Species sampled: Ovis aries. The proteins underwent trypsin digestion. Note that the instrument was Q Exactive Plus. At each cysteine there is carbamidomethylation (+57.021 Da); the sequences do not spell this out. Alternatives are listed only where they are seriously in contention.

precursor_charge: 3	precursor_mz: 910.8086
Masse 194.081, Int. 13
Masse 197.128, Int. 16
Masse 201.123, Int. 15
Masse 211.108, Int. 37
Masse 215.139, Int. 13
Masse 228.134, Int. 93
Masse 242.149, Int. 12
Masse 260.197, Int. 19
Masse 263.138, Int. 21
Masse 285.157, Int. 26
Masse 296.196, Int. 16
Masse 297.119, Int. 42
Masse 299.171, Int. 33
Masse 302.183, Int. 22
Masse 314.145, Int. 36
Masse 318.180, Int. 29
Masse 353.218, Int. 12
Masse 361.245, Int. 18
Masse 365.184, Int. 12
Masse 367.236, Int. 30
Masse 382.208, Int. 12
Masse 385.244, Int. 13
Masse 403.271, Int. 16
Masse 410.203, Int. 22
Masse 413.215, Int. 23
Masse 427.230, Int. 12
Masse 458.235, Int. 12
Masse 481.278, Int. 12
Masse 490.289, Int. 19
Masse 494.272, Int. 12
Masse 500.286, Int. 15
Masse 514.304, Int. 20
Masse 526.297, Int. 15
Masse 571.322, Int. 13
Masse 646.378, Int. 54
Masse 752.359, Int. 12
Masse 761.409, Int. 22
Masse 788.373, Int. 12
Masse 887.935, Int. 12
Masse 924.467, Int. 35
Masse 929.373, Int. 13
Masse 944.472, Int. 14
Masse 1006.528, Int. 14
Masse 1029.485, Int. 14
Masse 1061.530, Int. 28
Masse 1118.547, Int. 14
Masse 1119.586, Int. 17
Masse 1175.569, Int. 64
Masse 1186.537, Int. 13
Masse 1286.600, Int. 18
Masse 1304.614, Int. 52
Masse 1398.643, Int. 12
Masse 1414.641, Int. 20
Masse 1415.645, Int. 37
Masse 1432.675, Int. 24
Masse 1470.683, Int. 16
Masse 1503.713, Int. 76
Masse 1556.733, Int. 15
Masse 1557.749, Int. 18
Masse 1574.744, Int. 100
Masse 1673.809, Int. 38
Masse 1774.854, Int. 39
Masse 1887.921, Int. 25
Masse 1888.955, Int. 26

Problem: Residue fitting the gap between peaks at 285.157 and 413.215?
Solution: The peaks are 128.058 apart, matching glutamine (Q) with residue mass 128.059.

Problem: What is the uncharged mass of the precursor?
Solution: It is 2729.404 Da, since (m/z − 1.00728) × 3 gives that value.

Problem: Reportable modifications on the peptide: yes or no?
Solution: No, none to report.

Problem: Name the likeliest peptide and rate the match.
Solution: VQGQLFGILTVAAQEGGHYDGVETIK
Conf.: 0.99

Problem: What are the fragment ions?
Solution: 260.197 y2 | 361.245 y3 | 490.289 y4 | 646.378 y6 | 761.409 y7 | 924.467 y8 | 1061.530 y9 | 1118.547 y10 | 1175.569 y11 | 1304.614 y12 | 1432.675 y13 | 1503.713 y14 | 752.359 y14++ | 1574.744 y15 | 1673.809 y16 | 1774.854 y17 | 887.935 y17++ | 944.472 y18++ | 228.134 b2 | 285.157 b3 | 413.215 b4 | 526.297 b5 | 1286.600 y12-H2O | 1415.645 y13-NH3 | 1556.733 y15-H2O | 211.108 b2-NH3 | 197.128 internal LT-H2O | 201.123 internal TV | 215.139 internal LT | 242.149 internal QL | 299.171 internal GQL | 314.145 internal QGQ | 318.180 internal LFG | 385.244 internal GILT | 427.230 internal QGQL | 1557.749 y15-H2O isotope

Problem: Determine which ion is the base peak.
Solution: The signal at m/z 1574.744 corresponds to y15, namely the last 15 residues (AAQEGGHYDGVETIK), charge 1+.